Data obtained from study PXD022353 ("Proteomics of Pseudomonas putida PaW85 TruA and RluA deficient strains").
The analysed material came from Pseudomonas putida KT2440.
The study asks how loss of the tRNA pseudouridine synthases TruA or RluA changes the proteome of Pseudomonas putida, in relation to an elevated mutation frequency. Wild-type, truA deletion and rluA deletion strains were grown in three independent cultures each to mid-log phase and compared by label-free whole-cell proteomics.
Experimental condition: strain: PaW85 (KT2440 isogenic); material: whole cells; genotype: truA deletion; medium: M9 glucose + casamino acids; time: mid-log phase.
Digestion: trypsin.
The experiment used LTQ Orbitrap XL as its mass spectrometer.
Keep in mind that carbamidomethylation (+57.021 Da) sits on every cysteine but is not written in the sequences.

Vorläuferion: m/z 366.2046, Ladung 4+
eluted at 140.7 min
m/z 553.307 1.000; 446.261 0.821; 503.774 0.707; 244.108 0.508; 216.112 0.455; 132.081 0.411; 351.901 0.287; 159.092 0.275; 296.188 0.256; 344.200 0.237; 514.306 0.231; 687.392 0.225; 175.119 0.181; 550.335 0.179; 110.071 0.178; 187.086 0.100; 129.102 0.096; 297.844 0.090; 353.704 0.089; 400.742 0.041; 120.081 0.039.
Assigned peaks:
- 175.119: y1
- 296.188: y4²⁺
- 353.704: y5²⁺
- 446.261: y7²⁺
- 297.844: y7³⁺
- 503.774: y8²⁺
- 553.307: y9²⁺
- 216.112: int(GW-CO)
- 244.108: int(GW)
- 120.081: imm. F
- 159.092: imm. W
Peptide: LGWVDGKDFLRR, probability 99%
Formula: C67H104N20O17 | Intensity explained: 69% | Backbone bonds with an ion: 6 of 11 | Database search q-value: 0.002 | Observed mass: 1460.789 Da